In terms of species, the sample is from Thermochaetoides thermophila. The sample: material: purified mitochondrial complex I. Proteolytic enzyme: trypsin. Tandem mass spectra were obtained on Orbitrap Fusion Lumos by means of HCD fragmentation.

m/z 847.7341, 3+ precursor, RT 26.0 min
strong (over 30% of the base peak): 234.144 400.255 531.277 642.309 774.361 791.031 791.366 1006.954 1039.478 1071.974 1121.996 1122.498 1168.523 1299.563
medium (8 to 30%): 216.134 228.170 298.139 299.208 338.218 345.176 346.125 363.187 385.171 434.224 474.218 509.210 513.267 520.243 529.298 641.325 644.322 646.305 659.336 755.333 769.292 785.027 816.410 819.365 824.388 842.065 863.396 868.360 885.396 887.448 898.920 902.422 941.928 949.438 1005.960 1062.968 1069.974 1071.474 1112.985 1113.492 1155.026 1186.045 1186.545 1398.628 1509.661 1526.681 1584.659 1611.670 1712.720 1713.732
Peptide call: AVKTEDTAAQQVMEHQDQPAESK (0.99)
Modified residues: none
Elemental formula: C104H169N31O41S
Calculated monoisotopic mass: 2540.1813 Da
Precursor error: -0.3 ppm
Protein: HIG1 domain-containing protein (CTHT_0048130, G0SAX4)
Taxon: Chaetomium thermophilum
Precursor neutral mass: 2540.180 Da
Assignments: 216.134 is y2-H2O; 228.170 is int. VK; 234.144 is y2; 298.139 is int. PAE; 299.208 is b3; 345.176 is y3-H2O; 346.125 is int. TED; 363.187 is y3; 385.171 is int. PAES; 400.255 is b4; 434.224 is y4; 474.218 is int. KTED; 509.210 is int. HQDQ; 513.267 is y5-H2O; 520.243 is y9 2+; 529.298 is b5; 531.277 is y5; 641.325 is y6-H2O; 642.309 is y6-NH3; 644.322 is b6; 659.336 is y6; 755.333 is y13-NH3 2+; 774.361 is y7; 791.031 is y21 3+; 791.366 is y21 3+ isotope; 816.410 is b8; 819.365 is y14-NH3 2+; 842.065 is precursor-NH3 3+; 863.396 is y15 2+; 885.396 is y8-NH3; 887.448 is b9; 898.920 is y16 2+; 902.422 is y8; 941.928 is b17 2+; 949.438 is y17 2+; 1005.960 is b18 2+; 1006.954 is y18 2+; 1039.478 is y9; 1062.968 is y19-NH3 2+; 1071.474 is y19 2+; 1071.974 is y19 2+ isotope; 1112.985 is y20-H2O 2+; 1113.492 is y20-NH3 2+; 1121.996 is y20 2+; 1122.498 is y20 2+ isotope; 1168.523 is y10; 1186.045 is y21 2+; 1186.545 is y21 2+ isotope; 1299.563 is y11; 1398.628 is y12; 1509.661 is y13-NH3; 1526.681 is y13